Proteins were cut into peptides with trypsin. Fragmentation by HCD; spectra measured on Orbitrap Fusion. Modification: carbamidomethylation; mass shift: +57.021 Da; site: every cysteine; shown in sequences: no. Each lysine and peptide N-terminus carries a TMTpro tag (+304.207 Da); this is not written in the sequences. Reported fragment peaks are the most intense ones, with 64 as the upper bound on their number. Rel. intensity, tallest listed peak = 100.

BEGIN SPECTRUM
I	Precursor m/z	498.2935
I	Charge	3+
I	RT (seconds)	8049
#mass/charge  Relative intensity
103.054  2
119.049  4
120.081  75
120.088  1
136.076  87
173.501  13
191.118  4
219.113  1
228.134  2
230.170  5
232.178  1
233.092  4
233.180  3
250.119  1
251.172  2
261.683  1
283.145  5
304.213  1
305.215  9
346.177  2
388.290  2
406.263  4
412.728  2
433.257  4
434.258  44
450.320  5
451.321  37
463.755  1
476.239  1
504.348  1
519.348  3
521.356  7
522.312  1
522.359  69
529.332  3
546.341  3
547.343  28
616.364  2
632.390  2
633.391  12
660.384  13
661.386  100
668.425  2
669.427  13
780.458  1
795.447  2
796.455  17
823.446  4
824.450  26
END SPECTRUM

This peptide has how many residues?
7 residues.

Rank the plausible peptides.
{"ELNYFAK": 0.99}

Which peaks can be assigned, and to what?
451.321 -> y1, 522.359 -> y2, 261.683 -> y2 2+, 669.427 -> y3, 434.258 -> b1, 547.343 -> b2, 661.386 -> b3, 824.450 -> b4, 504.348 -> y2-H2O, 529.332 -> b2-H2O, 406.263 -> a1, 519.348 -> a2, 633.391 -> a3, 796.455 -> a4, 191.118 -> int FA-CO, 219.113 -> int FA, 228.134 -> int LN, 120.081 -> immonium F, 136.076 -> immonium Y, 305.215 -> tag ion

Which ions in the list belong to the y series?
y1, y2 and y3.

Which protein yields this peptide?
Phosphoglycerate kinase 1 (Pgk1, P09411), residues 193 to 199.

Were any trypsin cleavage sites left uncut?
No missed cleavages.